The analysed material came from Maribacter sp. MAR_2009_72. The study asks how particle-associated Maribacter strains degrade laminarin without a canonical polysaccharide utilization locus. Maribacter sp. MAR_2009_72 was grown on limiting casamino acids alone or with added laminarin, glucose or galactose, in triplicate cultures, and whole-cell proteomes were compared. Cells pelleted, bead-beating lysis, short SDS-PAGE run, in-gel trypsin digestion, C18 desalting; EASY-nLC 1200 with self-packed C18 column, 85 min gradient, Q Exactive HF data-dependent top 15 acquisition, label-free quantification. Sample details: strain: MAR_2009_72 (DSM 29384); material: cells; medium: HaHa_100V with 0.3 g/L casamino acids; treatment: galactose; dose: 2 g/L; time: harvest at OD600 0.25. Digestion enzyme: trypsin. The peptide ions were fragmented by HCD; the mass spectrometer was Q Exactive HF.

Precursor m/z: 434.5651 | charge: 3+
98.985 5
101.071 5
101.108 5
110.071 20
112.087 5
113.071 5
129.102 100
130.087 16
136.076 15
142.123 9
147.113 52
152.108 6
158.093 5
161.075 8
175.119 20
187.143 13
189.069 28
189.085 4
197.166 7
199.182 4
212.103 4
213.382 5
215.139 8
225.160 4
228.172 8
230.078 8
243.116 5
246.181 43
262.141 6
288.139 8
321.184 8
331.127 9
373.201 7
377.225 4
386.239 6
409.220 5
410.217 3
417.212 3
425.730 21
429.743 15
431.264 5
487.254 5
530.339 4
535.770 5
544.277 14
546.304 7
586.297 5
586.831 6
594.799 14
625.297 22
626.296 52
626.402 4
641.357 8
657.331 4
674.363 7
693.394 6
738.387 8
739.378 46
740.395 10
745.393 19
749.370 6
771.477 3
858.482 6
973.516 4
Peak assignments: 175.119: y1, 546.304: y4, 674.363: y5, 745.393: y6, 373.201: y6(2+), 858.482: y7, 429.743: y7(2+), 973.516: y8, 487.254: y8(2+), 544.277: y9(2+), 594.799: y10(2+), 215.139: b2, 158.093: y1-NH3, 657.331: y5-NH3, 535.770: y9-NH3(2+), 586.297: y10-NH3(2+), 738.387: b7-H2O, 187.143: a2, 331.127: internal TND, 101.071: imm. Q, 101.108: imm. K, 112.087: imm. R-NH3
Peptide candidates:
- LTNDLAQQKDR | confident, 99%
Intensity explained: 24%
Backbone bonds with an ion: 8 of 10
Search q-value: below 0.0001
Measured neutral mass: 1300.673 Da
Residues the ladder does not order: Q8-D10